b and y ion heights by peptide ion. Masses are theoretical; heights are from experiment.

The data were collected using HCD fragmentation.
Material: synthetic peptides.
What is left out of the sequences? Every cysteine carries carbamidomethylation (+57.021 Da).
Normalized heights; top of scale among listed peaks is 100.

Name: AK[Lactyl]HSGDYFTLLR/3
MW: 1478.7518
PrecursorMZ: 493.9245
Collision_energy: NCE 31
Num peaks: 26
144.61 1 y2 2+
175.12 34 y1
201.15 3 y3 2+
251.67 4 y4 2+
272.16 8 b2
288.20 26 y2
325.21 3 y5 2+
334.65 13 b6 2+
401.29 37 y3
409.22 14 b3
416.19 4 b7 2+
464.25 12 y7 2+
489.72 1 b8 2+
496.25 7 b4
502.33 100 y4
540.24 2 b9 2+
553.27 3 b5
649.40 31 y5
668.30 51 b6
704.86 1 y11 2+
812.47 2 y6
831.36 30 b7
927.49 1 y7
978.43 6 b8
1071.55 1 y9
1079.48 1 b9

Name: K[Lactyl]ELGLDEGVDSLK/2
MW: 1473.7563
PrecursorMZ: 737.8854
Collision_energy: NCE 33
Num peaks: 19
147.11 11 y1
260.20 6 y2
330.17 86 b2
347.23 21 y3
443.25 35 b3
462.26 23 y4
500.27 8 b4
561.32 5 y5
573.31 1 y11 2+
613.36 3 b5
618.35 23 y6
728.38 2 b6
747.39 25 y7
862.42 44 y8
914.45 2 b8
975.50 18 y9
1032.52 93 y10
1145.60 100 y11
1274.65 21 y12

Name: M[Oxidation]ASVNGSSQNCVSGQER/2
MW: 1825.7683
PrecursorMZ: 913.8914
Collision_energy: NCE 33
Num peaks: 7
175.12 23 y1
219.08 100 b2
306.11 37 b3
489.24 42 y4
576.27 68 y5
675.34 31 y6
1308.56 36 y12

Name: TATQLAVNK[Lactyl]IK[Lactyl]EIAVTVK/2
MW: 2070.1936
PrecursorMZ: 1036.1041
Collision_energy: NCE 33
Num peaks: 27
147.11 35 y1
173.09 72 b2
246.18 21 y2
274.14 19 b3
347.23 94 y3
402.20 33 b4
446.30 41 y4
500.28 2 b9 2+
515.28 44 b5
517.33 74 y5
586.32 34 b6
630.42 36 y6
685.39 15 b7
693.91 3 y11 2+
759.46 46 y7
813.46 6 b14 2+
959.58 79 y8
999.55 21 b9
1072.66 60 y9
1112.63 13 b10
1272.78 37 y10
1312.75 3 b11
1386.82 100 y11
1441.79 3 b12
1485.89 60 y12
1556.93 67 y13
1670.01 20 y14